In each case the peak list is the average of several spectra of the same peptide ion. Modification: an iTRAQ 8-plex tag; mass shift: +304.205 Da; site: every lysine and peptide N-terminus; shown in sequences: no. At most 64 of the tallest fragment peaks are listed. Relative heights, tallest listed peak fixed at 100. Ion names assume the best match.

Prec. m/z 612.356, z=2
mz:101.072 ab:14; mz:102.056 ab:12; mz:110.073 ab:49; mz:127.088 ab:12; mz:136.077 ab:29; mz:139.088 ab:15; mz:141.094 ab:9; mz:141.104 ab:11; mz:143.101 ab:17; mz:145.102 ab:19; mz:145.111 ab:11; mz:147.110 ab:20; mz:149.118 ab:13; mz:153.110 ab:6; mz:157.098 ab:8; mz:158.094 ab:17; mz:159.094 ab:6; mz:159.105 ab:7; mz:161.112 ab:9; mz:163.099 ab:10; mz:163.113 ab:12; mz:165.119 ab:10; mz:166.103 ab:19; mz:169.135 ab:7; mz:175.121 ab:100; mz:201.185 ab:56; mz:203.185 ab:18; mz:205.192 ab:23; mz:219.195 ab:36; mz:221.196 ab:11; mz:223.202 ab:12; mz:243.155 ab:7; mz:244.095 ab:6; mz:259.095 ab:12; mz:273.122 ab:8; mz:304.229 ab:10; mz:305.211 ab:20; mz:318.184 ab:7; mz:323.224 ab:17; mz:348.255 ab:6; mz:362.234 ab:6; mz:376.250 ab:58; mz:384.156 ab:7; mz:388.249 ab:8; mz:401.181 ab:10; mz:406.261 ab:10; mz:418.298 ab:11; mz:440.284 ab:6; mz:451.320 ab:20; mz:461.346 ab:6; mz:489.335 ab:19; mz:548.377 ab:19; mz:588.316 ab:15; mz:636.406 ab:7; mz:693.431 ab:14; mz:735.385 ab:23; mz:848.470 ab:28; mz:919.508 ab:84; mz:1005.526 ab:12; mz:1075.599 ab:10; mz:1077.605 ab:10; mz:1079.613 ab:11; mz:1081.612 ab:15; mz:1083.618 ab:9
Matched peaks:
ion	m/z
y1 +R	175.121
y5	588.316
y6 +F	735.385
y7 +L	848.470
b1 +A	376.250
b2 +L	489.335
b3 +F	636.406
b4 +G	693.431
y1-NH3	158.094
y2-NH3	273.122
y3-NH3	401.181
a1	348.255
a2	461.346
int(LFG)	318.184
immonium Q	101.072
whole tag	305.211
Candidate: ALFGLQDR 0.99
Calculated mass: 1222.6977 Da
Explained intensity: 32%
Bond coverage: 5 of 7
Source protein: Large ribosomal subunit assembly factor BipA (bipA, P0DTT0)
Protein's organism: Escherichia coli
Residues the ladder does not order: L5-D7

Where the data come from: Source species: Escherichia coli. Fragment ions were generated by HCD.